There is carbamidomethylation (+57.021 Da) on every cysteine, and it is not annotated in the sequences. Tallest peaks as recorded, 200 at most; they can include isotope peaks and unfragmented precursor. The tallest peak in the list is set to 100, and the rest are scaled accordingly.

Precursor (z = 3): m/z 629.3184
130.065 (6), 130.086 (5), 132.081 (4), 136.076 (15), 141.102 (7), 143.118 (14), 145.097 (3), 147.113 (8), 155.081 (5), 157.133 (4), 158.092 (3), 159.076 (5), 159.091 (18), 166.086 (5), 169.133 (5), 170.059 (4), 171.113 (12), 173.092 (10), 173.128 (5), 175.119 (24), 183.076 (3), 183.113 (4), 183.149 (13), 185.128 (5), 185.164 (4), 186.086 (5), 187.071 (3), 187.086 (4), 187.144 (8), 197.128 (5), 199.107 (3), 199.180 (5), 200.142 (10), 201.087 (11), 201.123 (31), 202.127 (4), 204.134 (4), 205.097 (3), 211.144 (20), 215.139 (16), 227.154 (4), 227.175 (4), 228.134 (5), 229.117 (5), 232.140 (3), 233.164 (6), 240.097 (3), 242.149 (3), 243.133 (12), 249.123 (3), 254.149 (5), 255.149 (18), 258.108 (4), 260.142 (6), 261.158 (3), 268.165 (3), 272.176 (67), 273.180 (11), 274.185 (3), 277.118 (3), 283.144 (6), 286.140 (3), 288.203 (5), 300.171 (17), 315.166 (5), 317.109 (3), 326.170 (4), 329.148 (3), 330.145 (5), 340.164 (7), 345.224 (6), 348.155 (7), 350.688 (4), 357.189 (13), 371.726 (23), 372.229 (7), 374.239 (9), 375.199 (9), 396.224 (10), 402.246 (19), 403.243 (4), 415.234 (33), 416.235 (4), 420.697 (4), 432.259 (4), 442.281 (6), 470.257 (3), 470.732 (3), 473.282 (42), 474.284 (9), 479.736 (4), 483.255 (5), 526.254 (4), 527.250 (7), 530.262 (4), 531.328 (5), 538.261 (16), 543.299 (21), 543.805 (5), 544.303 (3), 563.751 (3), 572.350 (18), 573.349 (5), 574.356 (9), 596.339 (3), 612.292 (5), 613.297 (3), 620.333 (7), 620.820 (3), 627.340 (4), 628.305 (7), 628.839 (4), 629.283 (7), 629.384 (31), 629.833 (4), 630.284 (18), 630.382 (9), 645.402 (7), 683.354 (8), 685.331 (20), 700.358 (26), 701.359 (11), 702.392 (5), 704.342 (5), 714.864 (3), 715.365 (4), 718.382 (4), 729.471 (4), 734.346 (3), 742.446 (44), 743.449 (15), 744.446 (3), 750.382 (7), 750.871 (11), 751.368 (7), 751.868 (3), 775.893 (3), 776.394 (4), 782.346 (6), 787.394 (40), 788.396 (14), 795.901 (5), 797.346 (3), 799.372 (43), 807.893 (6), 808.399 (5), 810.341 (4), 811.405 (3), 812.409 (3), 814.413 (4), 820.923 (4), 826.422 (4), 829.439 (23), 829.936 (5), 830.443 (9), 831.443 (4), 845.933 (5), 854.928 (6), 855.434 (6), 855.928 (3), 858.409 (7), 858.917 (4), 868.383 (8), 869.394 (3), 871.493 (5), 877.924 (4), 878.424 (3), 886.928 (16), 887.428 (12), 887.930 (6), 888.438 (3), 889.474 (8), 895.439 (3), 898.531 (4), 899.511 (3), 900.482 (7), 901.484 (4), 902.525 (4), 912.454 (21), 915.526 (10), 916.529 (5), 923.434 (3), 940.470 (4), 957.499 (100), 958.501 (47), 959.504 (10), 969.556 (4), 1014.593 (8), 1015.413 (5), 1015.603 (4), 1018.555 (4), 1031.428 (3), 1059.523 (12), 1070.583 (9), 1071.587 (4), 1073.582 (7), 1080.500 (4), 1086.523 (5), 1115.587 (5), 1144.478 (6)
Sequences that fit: {"LGTDAGM[Oxidation]LAFEPATVNIK plus a sodium ion in place of a proton (+21.982 Da), site not determined": 0.90}
Identified fragments:
- y1, 147.113
- y3, 374.239
- y5, 574.356
- y7, 742.446
- y7(2+), 371.726
- y8, 871.493
- y9, 1018.555
- y15(2+), 807.893
- y17(2+), 886.928
- b2, 171.113
- b8, 797.346
- b9, 868.383
- y1-17, 130.086
- y15-64(2+), 775.893
- y17-64(2+), 854.928
- y17-18(2+), 877.924
- b3-18, 254.149
- b11-64, 1080.500
- a2, 143.118
- y7(2+) iso1, 372.229
- y7 iso1, 743.449
- y7 iso2, 744.446
- y15-64(2+) iso1, 776.394
- y15(2+) iso1, 808.399
- y17-64(2+) iso1, 855.434
- y17-64(2+) iso2, 855.928
- b9 iso1, 869.394
- y17-18(2+) iso1, 878.424
- y17(2+) iso1, 887.428
- y17(2+) iso2, 887.930
- y17(2+) iso3, 888.438

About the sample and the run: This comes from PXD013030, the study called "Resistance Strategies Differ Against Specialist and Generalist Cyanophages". Sample conditions: organism: Synechococcus; treatment: uninfected. The proteins underwent trypsin digestion. The instrument was Q Exactive, and the fragmentation method was HCD.